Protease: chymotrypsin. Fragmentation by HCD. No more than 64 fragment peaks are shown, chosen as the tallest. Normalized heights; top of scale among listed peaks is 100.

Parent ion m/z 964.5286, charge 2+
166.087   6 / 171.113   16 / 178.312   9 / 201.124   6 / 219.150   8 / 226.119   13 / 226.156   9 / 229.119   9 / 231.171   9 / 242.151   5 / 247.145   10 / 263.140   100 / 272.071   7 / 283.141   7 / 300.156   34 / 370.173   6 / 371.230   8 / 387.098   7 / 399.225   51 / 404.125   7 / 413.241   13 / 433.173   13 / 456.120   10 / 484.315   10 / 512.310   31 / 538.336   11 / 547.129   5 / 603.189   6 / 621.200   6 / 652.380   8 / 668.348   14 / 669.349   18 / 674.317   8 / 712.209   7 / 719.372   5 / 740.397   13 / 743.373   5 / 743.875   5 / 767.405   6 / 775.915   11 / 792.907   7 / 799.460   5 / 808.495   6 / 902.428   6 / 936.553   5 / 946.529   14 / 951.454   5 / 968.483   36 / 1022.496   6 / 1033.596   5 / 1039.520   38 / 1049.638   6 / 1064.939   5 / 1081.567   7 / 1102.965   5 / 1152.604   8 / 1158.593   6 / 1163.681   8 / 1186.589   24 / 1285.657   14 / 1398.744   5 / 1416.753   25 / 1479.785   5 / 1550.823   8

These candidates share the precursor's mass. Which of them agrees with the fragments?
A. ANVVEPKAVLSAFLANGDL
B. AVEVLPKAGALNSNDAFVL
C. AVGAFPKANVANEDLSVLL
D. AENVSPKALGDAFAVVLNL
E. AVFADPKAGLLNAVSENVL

The answer is B.

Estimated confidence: 99%
Peak identities:
m/z 231.17: y2
m/z 1416.75: y14
m/z 171.11: b2
m/z 300.16: b3
m/z 399.23: b4
m/z 512.31: b5
m/z 808.50: b8
m/z 936.55: b10
m/z 1049.64: b11
m/z 1163.68: b12
m/z 1479.79: b15
m/z 740.40: b15^2+
m/z 1550.82: b16
m/z 775.92: b16^2+
m/z 1398.74: y14-H2O
m/z 767.41: b16-NH3^2+
m/z 371.23: a4
m/z 484.32: a5
m/z 242.15: internal GAL
m/z 538.34: internal PKAGAL